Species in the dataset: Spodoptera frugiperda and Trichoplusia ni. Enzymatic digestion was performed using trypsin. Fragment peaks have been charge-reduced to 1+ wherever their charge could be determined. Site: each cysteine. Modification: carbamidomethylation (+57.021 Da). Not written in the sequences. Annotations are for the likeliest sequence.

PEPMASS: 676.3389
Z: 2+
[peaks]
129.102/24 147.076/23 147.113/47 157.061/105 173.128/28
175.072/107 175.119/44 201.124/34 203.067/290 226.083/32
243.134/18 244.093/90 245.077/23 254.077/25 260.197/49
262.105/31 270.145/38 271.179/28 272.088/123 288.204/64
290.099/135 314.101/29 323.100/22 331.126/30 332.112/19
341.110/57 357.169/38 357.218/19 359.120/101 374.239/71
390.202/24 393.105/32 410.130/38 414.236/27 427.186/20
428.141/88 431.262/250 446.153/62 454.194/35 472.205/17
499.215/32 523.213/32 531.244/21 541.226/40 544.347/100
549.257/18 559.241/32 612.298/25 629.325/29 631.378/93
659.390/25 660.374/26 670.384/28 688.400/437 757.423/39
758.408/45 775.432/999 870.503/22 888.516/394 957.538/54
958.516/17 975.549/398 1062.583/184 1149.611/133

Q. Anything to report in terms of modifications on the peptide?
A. Nope.

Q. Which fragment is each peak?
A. 147.113: y1 +K; 260.197: y2 +L; 374.239: y3 +N; 431.262: y4 +G; 544.347: y5 +I; 631.378: y6 +S; 688.400: y7 +G; 775.432: y8 +S; 888.516: y9 +L; 975.549: y10 +S; 1062.583: y11 +S; 1149.611: y12 +S; 203.067: b2 +SD; 290.099: b3 +S; 129.102: y1-H2O; 357.218: y3-NH3; 414.236: y4-NH3; 670.384: y7-H2O; 757.423: y8-H2O; 758.408: y8-NH3; 870.503: y9-H2O; 957.538: y10-H2O; 958.516: y10-NH3; 272.088: b3-H2O; 359.120: b4-H2O; 446.153: b5-H2O; 559.241: b6-H2O; 175.072: a2; 262.105: a3; 173.128: internal SL-CO; 201.124: internal SL

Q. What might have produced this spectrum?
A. SDSSSLSGSIGNLK
Match confidence: 0.99

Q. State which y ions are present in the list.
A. y1, y2, y3, y4, y5, y6, y7, y8, y9, y10, y11 and y12.